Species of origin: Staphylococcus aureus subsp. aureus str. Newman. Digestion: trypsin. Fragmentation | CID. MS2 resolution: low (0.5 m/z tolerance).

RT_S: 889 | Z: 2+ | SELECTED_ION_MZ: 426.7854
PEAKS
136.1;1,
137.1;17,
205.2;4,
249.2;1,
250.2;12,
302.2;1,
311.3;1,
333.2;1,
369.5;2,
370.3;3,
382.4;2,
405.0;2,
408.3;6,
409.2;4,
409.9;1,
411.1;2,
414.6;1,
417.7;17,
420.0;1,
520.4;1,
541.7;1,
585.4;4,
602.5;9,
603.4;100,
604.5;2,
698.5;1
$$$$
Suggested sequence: IK[Label:13C(6)15N(2)]PHITK[Label:13C(6)15N(2)]
Match probability: 98%
Alternative assignments: none
Monoisotopic mass: 851.5564 Da
Error: -0.1 ppm
Explained intensity: 78%
Bond coverage: 2 of 6
Taxon: Staphylococcus aureus
Precursor neutral mass: 851.556 Da
Order not fixed by the main ion series: P3-K7
Peak annotations:
y5: 603.4
y1-18: 137.1
prec-18^2: 417.7
b2: 250.2
y5-18: 585.4
y6^2: 370.3
y5 isotope: 604.5